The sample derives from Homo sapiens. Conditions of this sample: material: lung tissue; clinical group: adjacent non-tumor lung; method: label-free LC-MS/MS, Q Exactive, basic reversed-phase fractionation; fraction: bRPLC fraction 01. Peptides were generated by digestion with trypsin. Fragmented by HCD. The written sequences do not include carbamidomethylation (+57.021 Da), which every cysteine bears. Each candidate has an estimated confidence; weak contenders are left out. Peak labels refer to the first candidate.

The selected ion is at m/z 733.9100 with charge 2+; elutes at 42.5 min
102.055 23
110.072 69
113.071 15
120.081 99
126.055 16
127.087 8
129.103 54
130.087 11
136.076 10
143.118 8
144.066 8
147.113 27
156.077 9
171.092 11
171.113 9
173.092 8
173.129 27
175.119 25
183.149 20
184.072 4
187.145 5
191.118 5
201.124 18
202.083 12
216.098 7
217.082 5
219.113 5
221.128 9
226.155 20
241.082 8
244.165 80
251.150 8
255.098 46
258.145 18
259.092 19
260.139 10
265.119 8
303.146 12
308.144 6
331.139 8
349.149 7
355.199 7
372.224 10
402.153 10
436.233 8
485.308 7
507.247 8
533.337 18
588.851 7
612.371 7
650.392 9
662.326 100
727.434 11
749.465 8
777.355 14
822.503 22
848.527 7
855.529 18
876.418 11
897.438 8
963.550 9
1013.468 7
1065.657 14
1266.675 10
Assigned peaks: 147.11 = y1 +K, 244.17 = y2 +P, 372.22 = y4 +GA, 485.31 = y5 +L, 727.43 = y7 +EI, 855.53 = y8 +K, 1065.66 = y10 +PI, 533.34 = y10(2+), 144.07 = b1 +[Acetyl]-T, 402.15 = b3 +EE, 129.10 = y1-H2O, 130.09 = y1-NH3, 226.16 = y2-H2O, 355.20 = y4-NH3, 588.85 = y11-H2O(2+), 255.10 = b2-H2O, 102.06 = Imm-E
First choice: [Acetyl]-TEEPIKEILGAPK [99%]
Formula: C66H111N15O22
Matched intensity: 33%
Backbone bonds with an ion: 8 of 12
From protein: Transmembrane protein 100 (TMEM100, Q9NV29)
Location: 2-14
Protein's organism: Homo sapiens
Order not shown by the fragments: P4-I5, E7-I8, G10-A11